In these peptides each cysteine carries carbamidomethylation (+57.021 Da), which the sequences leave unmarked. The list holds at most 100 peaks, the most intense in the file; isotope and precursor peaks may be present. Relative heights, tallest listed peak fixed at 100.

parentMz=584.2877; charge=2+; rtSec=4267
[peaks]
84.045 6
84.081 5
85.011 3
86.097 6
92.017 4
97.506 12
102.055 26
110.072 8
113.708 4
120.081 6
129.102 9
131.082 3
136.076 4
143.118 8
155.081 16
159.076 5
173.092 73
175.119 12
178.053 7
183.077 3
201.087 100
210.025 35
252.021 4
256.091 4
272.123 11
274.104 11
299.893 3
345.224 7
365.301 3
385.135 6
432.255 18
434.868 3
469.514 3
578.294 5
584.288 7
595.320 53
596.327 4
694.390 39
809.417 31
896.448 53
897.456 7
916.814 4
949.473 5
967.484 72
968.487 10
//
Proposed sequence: AEASDVYSGLR
Estimated confidence: confident, 99%
Mods: none; Calculated mass: 1166.5568 Da; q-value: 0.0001; Source protein: Uncharacterized protein (C3747_113g97, A0A2V2WEB9); Protein positions: 140-150; Protein's organism: Trypanosoma cruzi; Stretches of unproven order: A1-E2, G9-L10
Explained peaks: [(84.05, "immonium E-H2O"), (86.10, "immonium L/I"), (102.06, "immonium E"), (131.08, "int AS-CO"), (136.08, "immonium Y"), (159.08, "int AS"), (173.09, "a2+"), (175.12, "y1+"), (183.08, "b2-H2O+"), (201.09, "b2+"), (256.09, "int ASD-H2O"), (272.12, "b3+"), (274.10, "int ASD"), (345.22, "y3+"), (432.26, "y4+"), (578.29, "y5-NH3+"), (584.29, "prec++"), (595.32, "y5+"), (596.33, "y5+ isotope"), (694.39, "y6+"), (809.42, "y7+"), (896.45, "y8+"), (897.46, "y8+ isotope"), (949.47, "y9-H2O+"), (967.48, "y9+"), (968.49, "y9+ isotope")]

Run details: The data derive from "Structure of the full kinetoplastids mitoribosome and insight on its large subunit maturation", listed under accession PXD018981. The study covers Leishmania tarentolae and Trypanosoma cruzi cruzi. Proteolytic enzyme: trypsin. The mass spectrometer used for acquisition was Q Exactive.